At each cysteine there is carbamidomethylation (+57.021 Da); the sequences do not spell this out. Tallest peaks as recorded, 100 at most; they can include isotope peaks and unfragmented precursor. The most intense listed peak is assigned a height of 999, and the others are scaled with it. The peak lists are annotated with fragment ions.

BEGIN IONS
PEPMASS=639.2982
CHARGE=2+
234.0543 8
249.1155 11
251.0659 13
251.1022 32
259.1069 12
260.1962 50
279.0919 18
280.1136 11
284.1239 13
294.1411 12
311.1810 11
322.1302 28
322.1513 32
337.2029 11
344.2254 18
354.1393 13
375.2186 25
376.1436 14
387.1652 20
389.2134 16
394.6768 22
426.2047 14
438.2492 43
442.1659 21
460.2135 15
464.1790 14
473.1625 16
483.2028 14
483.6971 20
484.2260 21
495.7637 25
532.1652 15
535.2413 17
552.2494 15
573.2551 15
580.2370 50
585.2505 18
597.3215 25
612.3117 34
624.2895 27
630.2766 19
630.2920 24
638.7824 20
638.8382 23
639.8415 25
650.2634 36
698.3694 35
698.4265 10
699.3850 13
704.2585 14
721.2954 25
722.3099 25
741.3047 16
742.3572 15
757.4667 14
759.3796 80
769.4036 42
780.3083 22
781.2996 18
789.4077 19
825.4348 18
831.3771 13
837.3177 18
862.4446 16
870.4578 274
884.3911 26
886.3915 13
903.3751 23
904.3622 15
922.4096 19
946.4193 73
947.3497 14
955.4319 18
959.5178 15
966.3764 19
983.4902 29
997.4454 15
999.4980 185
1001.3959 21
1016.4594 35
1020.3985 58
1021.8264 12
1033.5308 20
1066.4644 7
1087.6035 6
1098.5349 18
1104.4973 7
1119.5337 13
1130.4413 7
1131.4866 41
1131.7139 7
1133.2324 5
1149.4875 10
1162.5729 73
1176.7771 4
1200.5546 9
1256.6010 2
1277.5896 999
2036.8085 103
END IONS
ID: no confident match
Neutral mass: 1276.582 Da

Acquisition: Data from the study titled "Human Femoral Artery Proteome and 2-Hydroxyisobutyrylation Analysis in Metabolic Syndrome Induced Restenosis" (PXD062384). The sample analysed here came from Homo sapiens. Enzyme: trypsin. Instrument: timsTOF Pro. Peaks come from MaxQuant's processed lists, in which most multiply charged fragments are given as 1+.